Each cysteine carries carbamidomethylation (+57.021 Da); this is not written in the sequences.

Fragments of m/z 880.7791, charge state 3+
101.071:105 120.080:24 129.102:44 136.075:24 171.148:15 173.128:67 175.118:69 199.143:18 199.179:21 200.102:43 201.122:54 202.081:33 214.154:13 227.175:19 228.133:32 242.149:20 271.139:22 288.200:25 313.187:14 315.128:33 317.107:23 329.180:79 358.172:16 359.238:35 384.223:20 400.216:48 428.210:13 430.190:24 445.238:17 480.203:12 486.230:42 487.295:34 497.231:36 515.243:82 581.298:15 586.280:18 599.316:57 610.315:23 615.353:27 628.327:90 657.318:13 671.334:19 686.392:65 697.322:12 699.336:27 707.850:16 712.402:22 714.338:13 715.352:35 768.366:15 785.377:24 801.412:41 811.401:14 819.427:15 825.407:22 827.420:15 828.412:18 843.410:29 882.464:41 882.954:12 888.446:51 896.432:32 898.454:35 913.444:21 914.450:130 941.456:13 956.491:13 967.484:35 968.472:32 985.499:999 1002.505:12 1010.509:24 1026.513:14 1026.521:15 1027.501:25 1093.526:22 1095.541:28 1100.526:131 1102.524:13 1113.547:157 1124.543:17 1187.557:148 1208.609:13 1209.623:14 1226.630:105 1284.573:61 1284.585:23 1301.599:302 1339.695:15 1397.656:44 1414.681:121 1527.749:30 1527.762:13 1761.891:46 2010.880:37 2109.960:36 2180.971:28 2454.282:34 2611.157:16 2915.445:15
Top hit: SLQADISQAAQIINSDPSDAQQALR
Chance of being right: 0.99
Mods: none | Theoretical neutral mass: 2639.3151 Da | Error: +0.1 ppm | Share of listed intensity explained: 57% | Cleavages seen: 22 of 24 | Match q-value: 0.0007 | From protein: Lamina-associated polypeptide 2, isoforms alpha/zeta (Tmpo, Q61033) | Protein positions: 591-615 | Organism: Mus musculus | Residues whose order the peaks leave open: S1-L2, D16-P17
Interpreted peaks:
- 101.071: immonium Q
- 173.128: a2
- 175.118: y1
- 199.179: int II-CO
- 200.102: int QA
- 201.122: b2
- 202.081: int NS
- 214.154: int LQ-CO
- 227.175: int II
- 228.133: int IN
- 242.149: int LQ
- 271.139: int QAA
- 288.200: y2
- 313.187: int LQA
- 315.128: int QAD
- 317.107: int NSD
- 329.180: b3
- 358.172: int SQAA
- 359.238: y3
- 384.223: int AAQI
- 400.216: b4
- 428.210: int LQAD
- 430.190: int INSD
- 487.295: y4
- 497.231: b5-H2O
- 515.243: b5
- 610.315: b6-H2O
- 615.353: y5
- 628.327: b6
- 686.392: y6
- 699.336: y13-NH3^2+
- 707.850: y13^2+
- 715.352: b7
- 801.412: y7
- 825.407: b8-H2O
- 828.412: y15^2+
- 843.410: b8
- 888.446: y8
- 914.450: b9
- 967.484: b10-H2O
- 1095.541: b11-H2O
- 1100.526: y10
- 1113.547: b11
- 1187.557: y11
- 1208.609: b12-H2O
- 1226.630: b12
- 1284.573: y12-NH3
- 1301.599: y12
- 1397.656: y13-NH3
- 1414.681: y13
- 1527.762: y14

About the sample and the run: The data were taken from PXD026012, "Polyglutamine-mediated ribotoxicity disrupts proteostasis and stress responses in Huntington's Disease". Species in the dataset: Homo sapiens and Mus musculus. Peptides were generated by digestion with trypsin. Note that fragments of known charge are reported as if singly charged.